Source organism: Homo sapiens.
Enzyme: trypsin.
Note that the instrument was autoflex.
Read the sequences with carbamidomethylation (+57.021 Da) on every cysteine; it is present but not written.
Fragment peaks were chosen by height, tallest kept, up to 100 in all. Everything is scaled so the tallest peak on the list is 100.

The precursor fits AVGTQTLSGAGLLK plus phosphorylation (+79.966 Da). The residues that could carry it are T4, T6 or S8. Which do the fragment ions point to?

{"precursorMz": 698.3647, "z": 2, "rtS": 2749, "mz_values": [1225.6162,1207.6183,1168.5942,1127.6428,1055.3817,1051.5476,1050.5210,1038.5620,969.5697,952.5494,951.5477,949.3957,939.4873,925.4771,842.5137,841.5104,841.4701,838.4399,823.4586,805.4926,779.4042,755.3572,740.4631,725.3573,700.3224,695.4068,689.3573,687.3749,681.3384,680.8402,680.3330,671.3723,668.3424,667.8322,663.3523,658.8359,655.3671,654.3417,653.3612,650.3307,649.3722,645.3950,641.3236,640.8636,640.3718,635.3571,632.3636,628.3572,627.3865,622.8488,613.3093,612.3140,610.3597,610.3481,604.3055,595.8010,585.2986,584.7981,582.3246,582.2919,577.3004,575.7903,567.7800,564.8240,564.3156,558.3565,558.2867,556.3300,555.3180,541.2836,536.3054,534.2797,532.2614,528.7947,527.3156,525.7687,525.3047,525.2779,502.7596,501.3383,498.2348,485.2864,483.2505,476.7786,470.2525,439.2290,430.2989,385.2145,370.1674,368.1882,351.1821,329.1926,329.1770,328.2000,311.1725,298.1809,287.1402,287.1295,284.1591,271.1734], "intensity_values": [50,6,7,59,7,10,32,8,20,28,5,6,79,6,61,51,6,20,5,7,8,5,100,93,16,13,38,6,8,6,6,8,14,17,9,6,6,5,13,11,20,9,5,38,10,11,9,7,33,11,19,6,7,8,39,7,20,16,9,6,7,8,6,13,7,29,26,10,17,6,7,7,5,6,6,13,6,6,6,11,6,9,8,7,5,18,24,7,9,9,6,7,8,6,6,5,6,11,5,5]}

Localization to S8 is in line with b(6) at 558.2867, y(7) at 725.3573 and y(8) at 838.4399; localization to T6 is not. Placement on S8 fits b(6) at 558.2867, y(7) at 725.3573 and y(9) at 939.4873; placement on T4 does not. With the modification at S8, the peptide reads AVGTQTLS[Phospho]GAGLLK.

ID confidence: almost certain, 99%
Annotated peaks: y(4) (430.2989), y(5) +A (501.3383), y(6) +G (558.3565), y(7) +S[Phospho] (725.3573), y(8) +L (838.4399), y(9) +T (939.4873), y(9)++ (470.2525), y(10)++ +Q (534.2797), y(11) +T (1168.5942), y(11)++ (584.7981), y(12) +G (1225.6162), y(12)++ (613.3093), b(4) (329.1770), b(6) +QT (558.2867), b(7) +L (671.3723), y(7)-H3PO4 (627.3865), y(8)-H3PO4 (740.4631), y(9)-H3PO4 (841.5104), y(10)-H3PO4 (969.5697), y(10)-NH3 (1050.5210), y(10)-H3PO4++ (485.2864), y(10)-H2O++ (525.2779), y(10)-NH3++ (525.7687), y(11)-H2O++ (575.7903), y(12)-H3PO4 (1127.6428), y(12)-H2O (1207.6183), y(12)-H3PO4++ (564.3156), y(12)-H2O++ (604.3055), b(4)-H2O (311.1725), b(5)-H2O (439.2290), b(7)-H2O (653.3612), b(7)-NH3 (654.3417), b(10)-NH3 (949.3957), b(11)-H3PO4 (925.4771), b(12)-H3PO4 (1038.5620), precursor-H3PO4++ (649.3722), precursor-H2O++ (689.3573), y(11)++ iso1 (585.2986)